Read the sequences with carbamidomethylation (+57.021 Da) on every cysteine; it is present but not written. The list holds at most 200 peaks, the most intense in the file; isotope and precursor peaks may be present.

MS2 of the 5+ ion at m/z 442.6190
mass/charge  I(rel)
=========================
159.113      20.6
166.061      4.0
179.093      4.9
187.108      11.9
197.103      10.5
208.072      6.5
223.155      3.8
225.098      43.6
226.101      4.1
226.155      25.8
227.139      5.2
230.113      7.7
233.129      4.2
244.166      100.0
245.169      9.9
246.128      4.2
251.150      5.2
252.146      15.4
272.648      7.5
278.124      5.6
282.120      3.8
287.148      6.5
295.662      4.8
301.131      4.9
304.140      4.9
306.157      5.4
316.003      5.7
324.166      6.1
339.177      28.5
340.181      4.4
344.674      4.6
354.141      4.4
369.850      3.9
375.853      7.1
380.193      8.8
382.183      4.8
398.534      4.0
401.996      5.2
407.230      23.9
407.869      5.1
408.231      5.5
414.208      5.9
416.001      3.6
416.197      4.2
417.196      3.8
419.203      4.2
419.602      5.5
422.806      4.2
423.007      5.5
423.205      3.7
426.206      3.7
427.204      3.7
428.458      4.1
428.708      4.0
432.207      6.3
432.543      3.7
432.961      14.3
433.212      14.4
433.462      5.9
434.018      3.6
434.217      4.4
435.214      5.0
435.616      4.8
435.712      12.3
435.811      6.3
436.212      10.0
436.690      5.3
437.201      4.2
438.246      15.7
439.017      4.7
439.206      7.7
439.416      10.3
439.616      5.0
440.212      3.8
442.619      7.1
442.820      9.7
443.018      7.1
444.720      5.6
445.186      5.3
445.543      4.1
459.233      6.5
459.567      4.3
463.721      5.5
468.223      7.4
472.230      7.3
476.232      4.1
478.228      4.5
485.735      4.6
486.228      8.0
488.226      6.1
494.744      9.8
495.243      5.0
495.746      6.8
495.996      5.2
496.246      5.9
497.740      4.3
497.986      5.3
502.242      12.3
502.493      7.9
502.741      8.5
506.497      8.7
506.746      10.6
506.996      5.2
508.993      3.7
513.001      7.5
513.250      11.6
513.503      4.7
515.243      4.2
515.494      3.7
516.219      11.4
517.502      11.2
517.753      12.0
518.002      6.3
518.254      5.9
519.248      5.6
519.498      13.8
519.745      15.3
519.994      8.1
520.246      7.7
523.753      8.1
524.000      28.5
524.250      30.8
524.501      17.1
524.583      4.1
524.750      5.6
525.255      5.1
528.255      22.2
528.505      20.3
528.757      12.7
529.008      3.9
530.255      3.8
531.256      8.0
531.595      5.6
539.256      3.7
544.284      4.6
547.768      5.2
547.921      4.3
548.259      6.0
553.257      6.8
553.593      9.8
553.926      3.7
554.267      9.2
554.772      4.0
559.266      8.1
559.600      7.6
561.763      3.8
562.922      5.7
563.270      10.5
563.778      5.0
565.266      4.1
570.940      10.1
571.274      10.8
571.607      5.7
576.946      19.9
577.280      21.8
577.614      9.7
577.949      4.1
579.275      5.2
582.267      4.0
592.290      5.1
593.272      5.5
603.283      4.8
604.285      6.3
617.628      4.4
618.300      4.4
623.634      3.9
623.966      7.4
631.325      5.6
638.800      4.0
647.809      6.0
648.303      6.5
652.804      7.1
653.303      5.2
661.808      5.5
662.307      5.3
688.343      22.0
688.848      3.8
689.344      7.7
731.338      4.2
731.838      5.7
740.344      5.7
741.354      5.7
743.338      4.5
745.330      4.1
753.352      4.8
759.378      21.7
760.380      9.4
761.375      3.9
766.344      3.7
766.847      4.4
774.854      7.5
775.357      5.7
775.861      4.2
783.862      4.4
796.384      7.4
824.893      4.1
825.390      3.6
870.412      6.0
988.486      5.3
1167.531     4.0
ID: VSHR[Deamidated]HSEHIHTQAGSHYPK
Probability: 90%
Alternatives: none
Elemental formula: C95H141N33O29
Explained intensity: 35%
Cleavages seen: 16 of 18
Protein match: Filaggrin-2 (FLG2, Q5D862)
Protein's organism: Homo sapiens
Neutral mass: 2208.059 Da
Stretches of unproven order: T11-Q12, P18-K19
Peak annotations:
244.166  y2
407.230  y3
544.284  y4
272.648  y4++
631.325  y5
688.343  y6
344.674  y6++
759.378  y7
380.193  y7++
988.486  y9
494.744  y9++
563.270  y10++
375.853  y10+++
459.233  y12+++
502.242  y13+++
796.384  y14++
531.256  y14+++
576.946  y15+++
422.806  y18^5
187.108  b2
324.166  b3
486.228  b8++
407.869  b10+++
226.155  y2-H2O
227.139  y2-NH3
870.412  y8-NH3
435.214  y8-H2O++
435.712  y8-NH3++
485.735  y9-H2O++
554.267  y10-H2O++
306.157  b3-H2O
159.113  a2
439.017  precursor-H2O^5
442.619  precursor^5
282.120  int. GSH
354.141  int. HSE
382.183  int. SHR[Deamidated]
445.186  int. GSHY
245.169  y2 M+1
408.231  y3 M+1
423.007  y18^5 M+1
423.205  y18^5 M+2
436.212  y8-NH3++ M+1
442.820  precursor^5 M+1
443.018  precursor^5 M+2
459.567  y12+++ M+1
495.243  y9++ M+1
531.595  y14+++ M+1
554.772  y10-H2O++ M+1
577.280  y15+++ M+1
577.614  y15+++ M+2
577.949  y15+++ M+3
689.344  y6 M+1
760.380  y7 M+1

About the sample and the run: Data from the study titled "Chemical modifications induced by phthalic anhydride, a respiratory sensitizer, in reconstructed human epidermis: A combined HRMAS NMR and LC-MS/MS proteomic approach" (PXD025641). The analysed material came from Homo sapiens. Peptides were produced with trypsin as the protease. The experiment used Q Exactive HF as its mass spectrometer.